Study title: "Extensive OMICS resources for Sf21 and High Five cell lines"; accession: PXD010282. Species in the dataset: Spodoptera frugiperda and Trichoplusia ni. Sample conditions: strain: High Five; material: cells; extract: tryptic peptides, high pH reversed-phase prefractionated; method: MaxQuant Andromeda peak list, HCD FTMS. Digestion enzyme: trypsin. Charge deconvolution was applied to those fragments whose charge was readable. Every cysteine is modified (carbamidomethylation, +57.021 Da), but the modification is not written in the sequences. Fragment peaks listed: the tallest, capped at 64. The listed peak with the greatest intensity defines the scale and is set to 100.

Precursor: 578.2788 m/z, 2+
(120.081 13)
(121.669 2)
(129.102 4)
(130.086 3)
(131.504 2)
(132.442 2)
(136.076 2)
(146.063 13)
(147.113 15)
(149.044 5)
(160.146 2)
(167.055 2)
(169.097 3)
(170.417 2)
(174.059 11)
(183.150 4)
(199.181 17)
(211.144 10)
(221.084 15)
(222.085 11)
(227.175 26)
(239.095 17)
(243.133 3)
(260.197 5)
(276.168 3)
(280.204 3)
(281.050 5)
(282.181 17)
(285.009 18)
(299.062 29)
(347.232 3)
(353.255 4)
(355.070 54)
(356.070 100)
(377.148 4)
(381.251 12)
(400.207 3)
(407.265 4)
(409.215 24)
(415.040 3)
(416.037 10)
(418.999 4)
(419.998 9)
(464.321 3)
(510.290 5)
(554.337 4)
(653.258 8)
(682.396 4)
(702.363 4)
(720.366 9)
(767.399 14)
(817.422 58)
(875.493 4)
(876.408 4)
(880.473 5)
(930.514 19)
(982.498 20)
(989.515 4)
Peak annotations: 147.113 -> y1 +K | 260.197 -> y2 +L | 407.265 -> y3 +F | 554.337 -> y4 +F | 682.396 -> y5 +Q | 982.498 -> y8 +GDQ | 174.059 -> b1 +[Acetyl]-M | 129.102 -> y1-18 | 130.086 -> y1-17 | 146.063 -> a1 | 120.081 -> F immonium
Interpretation: [Acetyl]-MGDQQFFLK
Match confidence: 0.90
Modifications: acetylation on the N-terminus
Elemental formula: C53H78N12O15S
Explained intensity: 14%
Cleavages seen: 6 of 8
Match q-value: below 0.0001
Order not fixed by the main ion series: G2-Q4